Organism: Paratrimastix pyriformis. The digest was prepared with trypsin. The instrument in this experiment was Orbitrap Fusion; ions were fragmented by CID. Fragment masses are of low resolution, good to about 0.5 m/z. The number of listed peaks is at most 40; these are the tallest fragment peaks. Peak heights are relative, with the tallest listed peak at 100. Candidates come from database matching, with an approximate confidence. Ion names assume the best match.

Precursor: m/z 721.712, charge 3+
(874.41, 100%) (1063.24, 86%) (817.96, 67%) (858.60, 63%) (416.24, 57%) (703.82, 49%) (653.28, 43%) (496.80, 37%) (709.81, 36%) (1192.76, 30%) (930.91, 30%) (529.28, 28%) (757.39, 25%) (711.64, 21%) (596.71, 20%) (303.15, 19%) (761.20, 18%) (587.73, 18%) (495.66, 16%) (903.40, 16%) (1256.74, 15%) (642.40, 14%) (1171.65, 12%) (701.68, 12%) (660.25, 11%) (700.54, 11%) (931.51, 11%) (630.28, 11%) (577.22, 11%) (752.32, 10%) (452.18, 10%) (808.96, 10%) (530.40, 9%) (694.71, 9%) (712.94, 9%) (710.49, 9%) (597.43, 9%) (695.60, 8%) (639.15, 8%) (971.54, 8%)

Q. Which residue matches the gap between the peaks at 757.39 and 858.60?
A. A gap of 101.21 fits threonine (T), residue mass 101.05.

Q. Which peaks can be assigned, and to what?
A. y2 +QR (303.15) | y3 +L (416.24) | y4 +I (529.28) | y5 +L (642.40) | y6 +D (757.39) | y7 +T (858.60) | y8 +I (971.54) | b4 (660.25) | b6 +NE (903.40) | b6^2 (452.18) | b7^2 +S (495.66) | b9^2 +SD (596.71) | b10^2 +I (653.28) | b11^2 +T (703.82) | b12^2 +D (761.20) | b13^2 +L (817.96) | b14^2 +I (874.41) | b15^2 +L (930.91) | b13-18^2 (808.96) | b9-18^2 or y10^2 (587.73) | y13^2 or b12-18^2 (752.32) | y4 M+1 (530.40)

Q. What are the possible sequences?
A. [TMT6plex]-MLGENESSDITDLILQR
How sure: 99%

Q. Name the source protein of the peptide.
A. Guanine nucleotide-binding protein subunit beta-like protein (PAPYR_10932, A0ABQ8U4W1), residues 47 to 63.

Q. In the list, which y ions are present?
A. y2, y3, y4, y5, y6, y7 and y8.

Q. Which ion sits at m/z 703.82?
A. The identity of the m/z 703.82 peak is b11^2: the first 11 residues (MLGENESSDIT), charge 2+.

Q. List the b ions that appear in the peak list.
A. b4, b6, b7, b9, b10, b11, b12, b13, b14 and b15.